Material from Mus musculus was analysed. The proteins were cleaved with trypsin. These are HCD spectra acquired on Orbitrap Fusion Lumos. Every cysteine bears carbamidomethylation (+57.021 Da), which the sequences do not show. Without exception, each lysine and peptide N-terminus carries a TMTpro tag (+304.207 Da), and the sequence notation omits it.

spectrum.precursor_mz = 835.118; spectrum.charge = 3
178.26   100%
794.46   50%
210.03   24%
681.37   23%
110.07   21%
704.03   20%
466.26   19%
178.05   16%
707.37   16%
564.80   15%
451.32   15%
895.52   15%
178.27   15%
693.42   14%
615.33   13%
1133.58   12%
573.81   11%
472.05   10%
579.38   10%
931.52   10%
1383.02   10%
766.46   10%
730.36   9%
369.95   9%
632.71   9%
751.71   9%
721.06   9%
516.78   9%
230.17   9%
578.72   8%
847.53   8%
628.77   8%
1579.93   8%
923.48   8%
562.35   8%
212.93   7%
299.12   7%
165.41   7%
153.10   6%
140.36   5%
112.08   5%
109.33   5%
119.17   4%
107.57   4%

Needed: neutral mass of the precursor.
Neutral mass: 2502.332 Da; formula: (m/z − 1.00728) × 3.

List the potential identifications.
1. STSTLHTNM[Oxidation]TTLTTNQK 0.99

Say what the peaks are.
* 110.07 = Imm-H
* 451.32 = y1
* 466.26 = b6++
* 516.78 = b7++
* 562.35 = y2-NH3
* 564.80 = b8-H2O++
* 573.81 = b8++
* 579.38 = y2
* 681.37 = b4
* 693.42 = y3
* 766.46 = a5
* 794.46 = b5
* 895.52 = y5
* 931.52 = b6